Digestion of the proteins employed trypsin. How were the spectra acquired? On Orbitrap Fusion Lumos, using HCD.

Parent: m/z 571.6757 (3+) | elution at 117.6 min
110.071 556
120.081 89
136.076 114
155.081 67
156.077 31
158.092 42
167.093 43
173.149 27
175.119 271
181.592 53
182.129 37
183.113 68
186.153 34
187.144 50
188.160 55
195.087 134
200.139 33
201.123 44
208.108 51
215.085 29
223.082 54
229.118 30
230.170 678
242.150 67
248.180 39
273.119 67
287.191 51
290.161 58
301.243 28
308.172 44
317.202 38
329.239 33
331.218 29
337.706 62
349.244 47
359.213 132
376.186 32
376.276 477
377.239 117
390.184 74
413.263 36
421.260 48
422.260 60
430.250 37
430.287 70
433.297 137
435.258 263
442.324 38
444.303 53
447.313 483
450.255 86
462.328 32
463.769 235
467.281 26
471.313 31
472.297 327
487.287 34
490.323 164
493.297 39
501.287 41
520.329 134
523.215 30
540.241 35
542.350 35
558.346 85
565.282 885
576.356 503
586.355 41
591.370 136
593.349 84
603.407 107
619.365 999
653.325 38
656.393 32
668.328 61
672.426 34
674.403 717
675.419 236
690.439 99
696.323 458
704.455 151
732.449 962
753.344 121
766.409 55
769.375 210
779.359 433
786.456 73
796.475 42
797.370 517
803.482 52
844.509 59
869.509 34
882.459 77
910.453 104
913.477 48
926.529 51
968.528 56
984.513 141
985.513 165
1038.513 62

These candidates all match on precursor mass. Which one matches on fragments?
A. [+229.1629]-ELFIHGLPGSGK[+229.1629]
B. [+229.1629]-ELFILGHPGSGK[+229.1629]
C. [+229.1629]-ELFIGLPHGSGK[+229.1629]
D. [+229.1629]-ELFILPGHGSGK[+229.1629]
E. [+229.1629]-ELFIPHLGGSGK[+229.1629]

(A)
A count of matched b and y ions gives 14 for A, 9 for B, 7 for C, 7 for D and 7 for E.

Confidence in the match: firm, 99%
Peaks accounted for: 110.07 imm(H), 120.08 imm(F), 230.17 whole tag, 308.17 int. IHG, 331.22 a1, 337.71 y5^2, 359.21 b1, 376.28 y1, 433.30 y2, 435.26 b5^2, 444.30 a2, 463.77 b6^2, 472.30 b2, 520.33 y3, 591.37 a3, 619.37 b3, 656.39 y5-H2O, 674.40 y5, 704.46 a4, 732.45 b4, 844.51 y7, 869.51 b5, 926.53 b6
Looks chimeric with: [+229.1629]-GYDMTLQVEAK[+229.1629] [z=3] - 447.31 y2, 450.26 b2, 565.28 b3, 576.36 y3, 696.32 b4, 797.37 b5, 803.48 y5, 910.45 b6, 1038.51 b7